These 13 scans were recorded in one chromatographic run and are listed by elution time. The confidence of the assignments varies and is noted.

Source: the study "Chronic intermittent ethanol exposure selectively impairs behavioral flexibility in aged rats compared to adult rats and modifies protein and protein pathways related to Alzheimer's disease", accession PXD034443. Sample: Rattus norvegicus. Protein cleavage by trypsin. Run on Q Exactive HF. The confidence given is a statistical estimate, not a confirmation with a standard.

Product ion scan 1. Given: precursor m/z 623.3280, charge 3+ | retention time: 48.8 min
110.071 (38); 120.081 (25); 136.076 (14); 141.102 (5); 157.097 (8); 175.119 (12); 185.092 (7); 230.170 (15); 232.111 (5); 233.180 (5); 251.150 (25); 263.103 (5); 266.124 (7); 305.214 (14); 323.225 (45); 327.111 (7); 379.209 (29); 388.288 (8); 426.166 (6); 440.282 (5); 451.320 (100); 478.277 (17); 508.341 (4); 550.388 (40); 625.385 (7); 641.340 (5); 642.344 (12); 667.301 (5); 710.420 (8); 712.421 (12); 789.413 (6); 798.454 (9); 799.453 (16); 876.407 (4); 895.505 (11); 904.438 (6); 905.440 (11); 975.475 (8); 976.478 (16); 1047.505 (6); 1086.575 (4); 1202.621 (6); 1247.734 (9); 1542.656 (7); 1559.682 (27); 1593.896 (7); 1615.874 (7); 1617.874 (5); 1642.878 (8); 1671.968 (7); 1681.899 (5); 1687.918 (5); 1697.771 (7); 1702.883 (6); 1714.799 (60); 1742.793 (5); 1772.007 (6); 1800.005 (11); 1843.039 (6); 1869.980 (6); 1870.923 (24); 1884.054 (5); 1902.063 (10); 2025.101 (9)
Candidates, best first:
1) LHQVYFDAPSC[Carbamidomethyl]VK[TMTpro] (high, 99%)
Marked peaks:
immonium H	110.071
immonium F	120.081
immonium Y	136.076
b(2)	251.150
tag ion	305.214
b(3)	379.209
YFD internal	426.166
y(1)	451.320
b(4)	478.277
y(2)	550.388
b(5)	641.340
y(3)	710.420

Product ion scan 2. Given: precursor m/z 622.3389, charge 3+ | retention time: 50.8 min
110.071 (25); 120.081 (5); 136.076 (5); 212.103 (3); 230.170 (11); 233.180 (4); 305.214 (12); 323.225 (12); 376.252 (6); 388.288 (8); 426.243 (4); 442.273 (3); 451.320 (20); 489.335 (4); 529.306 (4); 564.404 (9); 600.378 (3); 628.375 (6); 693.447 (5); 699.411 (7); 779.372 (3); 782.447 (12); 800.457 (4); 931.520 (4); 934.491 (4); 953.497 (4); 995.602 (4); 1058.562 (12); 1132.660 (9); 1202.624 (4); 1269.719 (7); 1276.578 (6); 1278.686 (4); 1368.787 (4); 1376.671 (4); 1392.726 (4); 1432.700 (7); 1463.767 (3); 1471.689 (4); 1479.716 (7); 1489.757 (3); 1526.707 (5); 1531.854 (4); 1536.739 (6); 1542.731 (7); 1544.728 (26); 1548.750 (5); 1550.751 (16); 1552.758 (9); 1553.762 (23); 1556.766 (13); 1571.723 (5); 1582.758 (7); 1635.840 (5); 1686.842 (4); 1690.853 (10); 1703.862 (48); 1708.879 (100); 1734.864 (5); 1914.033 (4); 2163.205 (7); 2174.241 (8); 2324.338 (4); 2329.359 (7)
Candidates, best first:
1) [TMTpro]-AIAQQDQEFGK[TMTpro] and a sodium ion in place of a proton (+21.982 Da), position not fixed by the fragments (very low, 30%)
2) other (medium, 70%)
Marked peaks:
immonium F	120.081
tag ion	305.214
b(1)	376.252
y(1)	451.320
b(2)	489.335
b(6)	953.497
y(9)	1376.671
y(10)	1489.757

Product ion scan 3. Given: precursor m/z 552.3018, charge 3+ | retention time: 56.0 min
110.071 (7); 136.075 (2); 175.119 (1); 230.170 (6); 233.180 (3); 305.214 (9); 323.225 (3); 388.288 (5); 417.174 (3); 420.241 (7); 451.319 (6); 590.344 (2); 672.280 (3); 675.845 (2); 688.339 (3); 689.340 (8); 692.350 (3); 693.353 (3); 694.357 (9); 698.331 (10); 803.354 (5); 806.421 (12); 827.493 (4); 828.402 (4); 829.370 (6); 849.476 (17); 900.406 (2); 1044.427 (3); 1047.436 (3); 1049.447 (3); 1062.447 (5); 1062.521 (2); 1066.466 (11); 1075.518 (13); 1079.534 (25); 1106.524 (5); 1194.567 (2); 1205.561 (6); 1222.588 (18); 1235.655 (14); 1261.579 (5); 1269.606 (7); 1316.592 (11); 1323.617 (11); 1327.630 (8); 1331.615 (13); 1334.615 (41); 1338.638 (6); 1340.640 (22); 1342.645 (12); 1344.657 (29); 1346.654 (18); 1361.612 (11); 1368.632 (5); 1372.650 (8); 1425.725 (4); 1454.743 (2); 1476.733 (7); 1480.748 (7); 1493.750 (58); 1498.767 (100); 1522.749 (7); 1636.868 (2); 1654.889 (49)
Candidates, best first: unassigned

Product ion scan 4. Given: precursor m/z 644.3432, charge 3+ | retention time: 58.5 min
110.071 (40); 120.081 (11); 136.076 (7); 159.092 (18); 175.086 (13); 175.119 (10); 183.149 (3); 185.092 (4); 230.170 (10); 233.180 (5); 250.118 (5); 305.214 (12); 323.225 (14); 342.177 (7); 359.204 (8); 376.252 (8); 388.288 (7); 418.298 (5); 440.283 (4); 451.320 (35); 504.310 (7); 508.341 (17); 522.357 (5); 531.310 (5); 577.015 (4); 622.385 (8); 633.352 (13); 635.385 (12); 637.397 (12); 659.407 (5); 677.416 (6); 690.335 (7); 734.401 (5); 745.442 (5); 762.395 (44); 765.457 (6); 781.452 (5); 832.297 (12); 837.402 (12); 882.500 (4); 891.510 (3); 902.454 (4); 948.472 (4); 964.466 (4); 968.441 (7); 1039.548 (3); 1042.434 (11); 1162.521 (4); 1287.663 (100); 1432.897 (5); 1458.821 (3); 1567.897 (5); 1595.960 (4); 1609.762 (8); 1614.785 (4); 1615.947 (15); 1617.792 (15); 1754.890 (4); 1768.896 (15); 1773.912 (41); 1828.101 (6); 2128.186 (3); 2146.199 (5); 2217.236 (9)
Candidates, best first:
1) [TMTpro]-AQEEWTTGAW[Oxidation]K[TMTpro] (very low, 30%)
2) [TMTpro]-AQEEW[Oxidation]TTGAWK[TMTpro] (very low, 10%)
3) other (low, 60%)
Marked peaks, assuming the first:
immonium W	159.092
tag ion	305.214
b(1)	376.252
y(1)	451.320
b(2)	504.310
b(3)	633.352
y(2)-H2O	635.385
a(4)	734.401
b(4)	762.395
y(4)	781.452
y(5)	882.500
b(5)	948.472

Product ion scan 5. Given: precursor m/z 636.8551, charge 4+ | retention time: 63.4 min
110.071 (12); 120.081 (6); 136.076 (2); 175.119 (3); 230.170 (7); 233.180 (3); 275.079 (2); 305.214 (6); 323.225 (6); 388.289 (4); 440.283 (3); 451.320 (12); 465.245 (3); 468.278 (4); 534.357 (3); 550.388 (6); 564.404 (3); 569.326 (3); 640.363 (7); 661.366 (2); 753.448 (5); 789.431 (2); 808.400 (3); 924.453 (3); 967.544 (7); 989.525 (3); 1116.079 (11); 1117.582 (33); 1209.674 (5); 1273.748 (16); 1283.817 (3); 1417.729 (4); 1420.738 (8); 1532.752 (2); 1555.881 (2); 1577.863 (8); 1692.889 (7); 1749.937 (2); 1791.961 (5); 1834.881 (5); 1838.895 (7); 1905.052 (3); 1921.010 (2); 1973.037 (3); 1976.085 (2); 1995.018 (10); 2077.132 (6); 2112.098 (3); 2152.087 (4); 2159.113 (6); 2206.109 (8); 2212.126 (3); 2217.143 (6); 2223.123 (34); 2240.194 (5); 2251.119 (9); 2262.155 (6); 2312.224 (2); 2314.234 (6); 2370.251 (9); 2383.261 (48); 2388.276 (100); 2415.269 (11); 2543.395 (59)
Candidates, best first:
1) [TMTpro]-YTALVDAEEK[TMTpro]EDVK[TMTpro] and a sodium ion in place of a proton (+21.982 Da), position not fixed by the fragments (fairly high, 90%)
Marked peaks:
immonium Y	136.076
tag ion	305.214
a(1)	440.283
y(1)	451.320
b(1)	468.278
y(2)	550.388
b(2)	569.326
b(3)	640.363
b(4)	753.448
y(8)²⁺	789.431
b(6)	967.544
y(8)	1577.863
y(9)	1692.889
y(10)	1791.961
y(11)	1905.052
y(12)	1976.085
b(12)	1995.018
y(13)	2077.132

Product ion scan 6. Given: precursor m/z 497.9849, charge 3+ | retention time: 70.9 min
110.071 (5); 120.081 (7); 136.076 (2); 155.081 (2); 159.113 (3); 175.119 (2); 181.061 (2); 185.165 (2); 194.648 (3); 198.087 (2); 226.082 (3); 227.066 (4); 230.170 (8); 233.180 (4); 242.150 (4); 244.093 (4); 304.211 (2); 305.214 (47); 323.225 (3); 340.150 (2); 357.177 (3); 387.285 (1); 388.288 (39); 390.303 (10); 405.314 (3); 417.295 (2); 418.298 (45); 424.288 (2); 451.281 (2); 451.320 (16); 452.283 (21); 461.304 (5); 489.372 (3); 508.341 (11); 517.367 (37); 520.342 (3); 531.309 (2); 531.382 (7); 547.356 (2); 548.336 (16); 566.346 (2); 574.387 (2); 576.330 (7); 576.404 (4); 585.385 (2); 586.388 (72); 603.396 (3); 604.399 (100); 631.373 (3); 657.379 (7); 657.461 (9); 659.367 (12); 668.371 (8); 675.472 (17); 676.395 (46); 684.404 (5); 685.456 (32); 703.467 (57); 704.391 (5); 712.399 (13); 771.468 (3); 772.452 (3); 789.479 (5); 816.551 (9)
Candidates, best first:
1) [TMTpro]-LVSVLQN[Ammonia-loss]K[TMTpro] (medium, 75%)
2) other (very low, 25%)
Marked peaks:
QN[Ammonia-loss]-CO internal	198.087
QN[Ammonia-loss] internal	226.082
LQ internal	242.150
tag ion	305.214
a(1)	390.303
b(1)	418.298
y(1)	451.320
a(2)	489.372
b(2)	517.367
y(2)-NH3	531.309
y(2)	548.336
a(3)	576.404
b(3)-H2O	586.388
b(3)	604.399
y(3)-NH3	659.367
a(4)	675.472
y(3)	676.395
b(4)-H2O	685.456
b(4)	703.467
y(4)-H2O	771.468
y(4)-NH3	772.452
y(4)	789.479
b(5)	816.551

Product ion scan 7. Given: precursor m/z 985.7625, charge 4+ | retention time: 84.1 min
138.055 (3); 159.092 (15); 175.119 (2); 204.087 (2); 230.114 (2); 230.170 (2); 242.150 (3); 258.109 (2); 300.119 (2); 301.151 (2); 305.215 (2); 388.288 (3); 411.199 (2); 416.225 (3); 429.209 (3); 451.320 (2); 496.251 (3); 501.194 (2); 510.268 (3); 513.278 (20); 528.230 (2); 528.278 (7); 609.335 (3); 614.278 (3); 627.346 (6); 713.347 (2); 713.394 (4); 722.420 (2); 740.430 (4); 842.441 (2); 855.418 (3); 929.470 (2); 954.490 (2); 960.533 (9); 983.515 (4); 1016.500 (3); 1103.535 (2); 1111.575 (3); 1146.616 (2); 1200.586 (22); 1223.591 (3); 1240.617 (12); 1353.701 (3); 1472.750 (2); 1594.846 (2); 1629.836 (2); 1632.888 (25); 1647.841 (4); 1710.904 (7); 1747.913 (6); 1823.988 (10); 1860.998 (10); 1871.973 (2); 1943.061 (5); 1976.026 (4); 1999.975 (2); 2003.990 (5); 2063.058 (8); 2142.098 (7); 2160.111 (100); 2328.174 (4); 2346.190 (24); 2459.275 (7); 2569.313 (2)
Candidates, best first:
1) TAGAQVVLNEQELQLWPSDLDK[TMTpro]PSSSESLPPGSR (high, 99%)
Marked peaks:
immonium W	159.092
y(1)	175.119
b(3)	230.114
LQ internal	242.150
EQ internal	258.109
PSD internal	300.119
b(4)	301.151
tag ion	305.215
b(5)-H2O	411.199
y(4)	416.225
b(5)	429.209
y(5)-NH3	496.251
NEQE internal	501.194
b(6)-H2O	510.268
y(5)	513.278
PSDLD internal	528.230
b(6)	528.278
b(7)-H2O	609.335
b(7)	627.346
y(7)	713.394
b(8)-H2O	722.420
b(8)	740.430
y(8)	842.441
y(9)	929.470
PSDLDK[TMTpro] internal	960.533
b(10)	983.515
y(10)	1016.500
y(11)	1103.535
b(11)	1111.575
y(12)	1200.586
b(12)-NH3	1223.591
b(12)	1240.617
b(13)	1353.701
b(15)	1594.846
y(13)	1632.888
y(14)	1747.913
y(15)	1860.998
y(16)	1976.026
y(17)	2063.058
y(18)-H2O	2142.098
y(18)	2160.111
y(19)-H2O	2328.174
y(19)	2346.190
y(20)	2459.275
y(21)-H2O	2569.313

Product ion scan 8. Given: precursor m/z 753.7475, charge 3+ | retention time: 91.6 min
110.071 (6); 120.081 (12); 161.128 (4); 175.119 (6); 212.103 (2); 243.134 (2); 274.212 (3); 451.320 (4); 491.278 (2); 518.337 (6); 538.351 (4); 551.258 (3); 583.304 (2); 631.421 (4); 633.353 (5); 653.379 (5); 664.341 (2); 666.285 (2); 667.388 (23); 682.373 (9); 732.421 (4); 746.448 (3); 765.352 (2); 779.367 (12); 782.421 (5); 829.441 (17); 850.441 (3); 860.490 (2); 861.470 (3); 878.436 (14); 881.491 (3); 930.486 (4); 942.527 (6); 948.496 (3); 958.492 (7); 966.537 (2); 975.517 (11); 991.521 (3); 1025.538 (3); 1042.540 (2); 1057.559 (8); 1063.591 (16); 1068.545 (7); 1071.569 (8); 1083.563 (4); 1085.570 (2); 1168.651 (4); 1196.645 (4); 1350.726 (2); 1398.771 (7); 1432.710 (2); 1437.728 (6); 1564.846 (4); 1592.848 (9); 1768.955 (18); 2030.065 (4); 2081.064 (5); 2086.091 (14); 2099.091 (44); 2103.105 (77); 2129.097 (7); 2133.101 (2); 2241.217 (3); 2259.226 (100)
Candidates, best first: no confident match

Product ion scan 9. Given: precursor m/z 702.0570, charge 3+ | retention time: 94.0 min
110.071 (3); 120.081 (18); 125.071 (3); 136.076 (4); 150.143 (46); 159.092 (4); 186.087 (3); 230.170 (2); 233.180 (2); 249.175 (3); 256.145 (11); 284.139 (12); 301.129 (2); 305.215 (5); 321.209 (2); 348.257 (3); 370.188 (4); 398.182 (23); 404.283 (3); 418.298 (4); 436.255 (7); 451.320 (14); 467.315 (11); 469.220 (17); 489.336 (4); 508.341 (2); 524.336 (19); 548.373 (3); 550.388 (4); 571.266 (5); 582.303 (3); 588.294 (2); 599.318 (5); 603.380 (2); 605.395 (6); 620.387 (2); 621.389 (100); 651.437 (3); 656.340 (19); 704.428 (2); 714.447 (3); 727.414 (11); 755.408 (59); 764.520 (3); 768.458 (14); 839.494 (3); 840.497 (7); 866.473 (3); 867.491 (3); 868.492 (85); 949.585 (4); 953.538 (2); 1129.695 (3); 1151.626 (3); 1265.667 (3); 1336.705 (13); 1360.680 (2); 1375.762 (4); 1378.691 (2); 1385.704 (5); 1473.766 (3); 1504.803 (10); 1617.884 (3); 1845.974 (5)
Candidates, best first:
1) [TMTpro]-MYGVLPWNAFP[Oxidation]GK[TMTpro] (medium, 70%)
2) other (very low, 30%)
Marked peaks:
immonium F	120.081
immonium Y	136.076
immonium W	159.092
NA internal	186.087
PW-CO internal	256.145
PW internal	284.139
WN internal	301.129
tag ion	305.215
PWN internal	398.182
b(1)	436.255
y(1)	451.320
PWNA internal	469.220
y(2)	508.341
b(2)	599.318
y(3)-H2O	603.380
y(3)	621.389
b(3)	656.340
a(4)	727.414
b(4)	755.408
y(4)	768.458
y(5)	839.494
a(5)	840.497
b(5)	868.492
y(6)	953.538
b(7)	1151.626
b(8)	1265.667
b(9)	1336.705

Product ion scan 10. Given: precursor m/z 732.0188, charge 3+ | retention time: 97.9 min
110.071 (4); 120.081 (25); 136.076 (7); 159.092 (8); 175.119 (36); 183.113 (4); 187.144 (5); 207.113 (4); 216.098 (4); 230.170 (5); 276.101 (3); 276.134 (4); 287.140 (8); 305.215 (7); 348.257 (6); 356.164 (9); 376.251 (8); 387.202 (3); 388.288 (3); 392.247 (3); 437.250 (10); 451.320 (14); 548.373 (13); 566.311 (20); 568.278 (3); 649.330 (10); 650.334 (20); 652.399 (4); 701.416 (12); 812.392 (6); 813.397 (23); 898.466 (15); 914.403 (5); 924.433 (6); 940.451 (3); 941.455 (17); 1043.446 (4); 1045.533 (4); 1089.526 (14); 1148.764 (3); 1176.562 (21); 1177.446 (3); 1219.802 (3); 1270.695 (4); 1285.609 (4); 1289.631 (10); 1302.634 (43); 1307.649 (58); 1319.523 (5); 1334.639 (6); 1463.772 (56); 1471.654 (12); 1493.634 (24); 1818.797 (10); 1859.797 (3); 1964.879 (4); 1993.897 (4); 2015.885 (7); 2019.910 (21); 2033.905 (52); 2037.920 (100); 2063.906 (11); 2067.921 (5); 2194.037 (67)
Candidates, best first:
1) [TMTpro]-APIDWIEEYTTGMADR with a sodium ion in place of a proton (+21.982 Da) (unlocalised) (very low, 35%)
2) other (medium, 65%)
Marked peaks:
immonium Y	136.076
immonium W	159.092
y(1)	175.119
tag ion	305.215
a(1)	348.257
b(1)	376.251
b(4)	701.416
y(8)	914.403
y(9)	1043.446
y(10)-NH3	1177.446
y(12)	1493.634
y(15)	1818.797
p	2194.037

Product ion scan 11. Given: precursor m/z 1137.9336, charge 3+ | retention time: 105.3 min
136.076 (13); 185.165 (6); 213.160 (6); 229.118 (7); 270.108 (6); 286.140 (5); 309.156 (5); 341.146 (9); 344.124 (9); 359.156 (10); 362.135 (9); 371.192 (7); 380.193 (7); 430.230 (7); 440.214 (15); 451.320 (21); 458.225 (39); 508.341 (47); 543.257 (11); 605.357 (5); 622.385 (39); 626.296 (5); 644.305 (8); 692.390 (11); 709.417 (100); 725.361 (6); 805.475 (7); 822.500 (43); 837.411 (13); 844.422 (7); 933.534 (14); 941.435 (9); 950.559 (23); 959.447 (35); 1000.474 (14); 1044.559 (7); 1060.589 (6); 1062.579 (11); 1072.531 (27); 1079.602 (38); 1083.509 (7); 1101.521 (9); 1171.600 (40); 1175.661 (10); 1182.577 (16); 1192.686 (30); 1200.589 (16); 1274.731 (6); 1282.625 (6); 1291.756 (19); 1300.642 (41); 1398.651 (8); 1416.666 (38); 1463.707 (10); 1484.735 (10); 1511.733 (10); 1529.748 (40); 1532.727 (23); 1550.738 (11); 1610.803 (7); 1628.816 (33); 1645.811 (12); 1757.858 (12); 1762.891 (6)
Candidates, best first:
1) VGETAPPNAYTVTDLVEYSIVIEQLSNGK[TMTpro] (high, 99%)
Marked peaks:
immonium Y	136.076
LV-CO internal	185.165
LV internal	213.160
DL internal	229.118
b(3)	286.140
PPN internal	309.156
GETA internal	359.156
IEQ internal	371.192
APPN internal	380.193
a(5)	430.230
b(5)-H2O	440.214
y(1)	451.320
b(5)	458.225
y(2)	508.341
PPNAY internal	543.257
y(3)-NH3	605.357
y(3)	622.385
PPNAYT internal	644.305
y(4)-NH3	692.390
y(4)	709.417
y(5)-NH3	805.475
y(5)	822.500
b(9)	837.411
y(6)-NH3	933.534
y(6)	950.559
b(10)	1000.474
y(7)-NH3	1062.579
y(7)	1079.602
b(11)-H2O	1083.509
b(11)	1101.521
y(8)-NH3	1175.661
b(12)-H2O	1182.577
y(8)	1192.686
b(12)	1200.589
y(9)-NH3	1274.731
y(9)	1291.756
b(14)-H2O	1398.651
b(14)	1416.666
b(15)-H2O	1511.733
b(15)	1529.748
b(16)-H2O	1610.803
b(16)	1628.816
b(17)	1757.858

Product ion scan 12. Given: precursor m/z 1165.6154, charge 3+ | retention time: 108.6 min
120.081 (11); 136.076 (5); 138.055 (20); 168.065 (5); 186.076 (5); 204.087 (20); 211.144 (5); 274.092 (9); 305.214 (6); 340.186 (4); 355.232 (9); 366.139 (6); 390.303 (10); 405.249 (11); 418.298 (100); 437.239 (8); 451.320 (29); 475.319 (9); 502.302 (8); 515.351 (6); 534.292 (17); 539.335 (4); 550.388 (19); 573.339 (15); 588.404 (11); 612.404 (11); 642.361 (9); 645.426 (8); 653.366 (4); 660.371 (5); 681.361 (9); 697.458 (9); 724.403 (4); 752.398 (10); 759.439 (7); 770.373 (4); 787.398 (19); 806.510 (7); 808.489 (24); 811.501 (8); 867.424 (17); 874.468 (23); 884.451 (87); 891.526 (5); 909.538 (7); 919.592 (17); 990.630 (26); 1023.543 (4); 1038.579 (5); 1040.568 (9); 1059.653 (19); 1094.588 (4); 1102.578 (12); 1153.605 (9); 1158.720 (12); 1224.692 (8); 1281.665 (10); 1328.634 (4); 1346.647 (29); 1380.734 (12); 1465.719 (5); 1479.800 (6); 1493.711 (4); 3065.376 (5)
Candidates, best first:
1) [TMTpro]-IPPPPLASVDLDEDFLFTEPLPPPLEFAN (fairly high, 90%)
Marked peaks:
immonium F	120.081
PL internal	211.144
tag ion	305.214
EPL internal	340.186
a(1)	390.303
PPPL internal	405.249
b(1)	418.298
EPLP internal	437.239
PPPPL internal	502.302
b(2)	515.351
PPPLE internal	534.292
PPPPLA internal	573.339
b(3)	612.404
PPPLEF internal	681.361
y(7)-NH3	770.373
y(7)	787.398
b(5)	806.510
y(8)-NH3	867.424
y(8)	884.451
b(6)	919.592
b(7)	990.630
b(8)-H2O	1059.653
y(10)	1094.588
b(9)-H2O	1158.720

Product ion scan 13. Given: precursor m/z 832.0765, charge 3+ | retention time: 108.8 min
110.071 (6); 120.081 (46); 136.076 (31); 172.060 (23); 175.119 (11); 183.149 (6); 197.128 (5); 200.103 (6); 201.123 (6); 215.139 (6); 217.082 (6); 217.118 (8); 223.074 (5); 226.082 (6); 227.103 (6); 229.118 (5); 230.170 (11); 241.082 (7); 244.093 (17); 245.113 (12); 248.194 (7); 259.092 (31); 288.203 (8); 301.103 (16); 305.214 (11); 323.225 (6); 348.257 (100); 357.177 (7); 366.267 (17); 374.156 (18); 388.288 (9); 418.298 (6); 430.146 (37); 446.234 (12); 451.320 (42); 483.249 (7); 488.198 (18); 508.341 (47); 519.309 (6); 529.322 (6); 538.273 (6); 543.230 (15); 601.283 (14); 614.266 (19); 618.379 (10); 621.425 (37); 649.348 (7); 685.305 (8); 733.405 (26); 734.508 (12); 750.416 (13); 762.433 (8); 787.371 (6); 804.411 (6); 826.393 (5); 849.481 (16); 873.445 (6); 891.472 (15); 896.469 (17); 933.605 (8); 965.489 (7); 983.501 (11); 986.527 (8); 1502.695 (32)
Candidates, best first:
1) [TMTpro]-DVVDYSEENFAIVFAAMGVN (medium, 80%)
2) other (very low, 20%)
Marked peaks:
immonium F	120.081
immonium Y	136.076
tag ion	305.214
b(2)	519.309
b(3)	618.379
b(4)	733.405
p-NH3³⁺	826.393
b(5)	896.469
b(6)-H2O	965.489
b(6)	983.501
b(10)	1502.695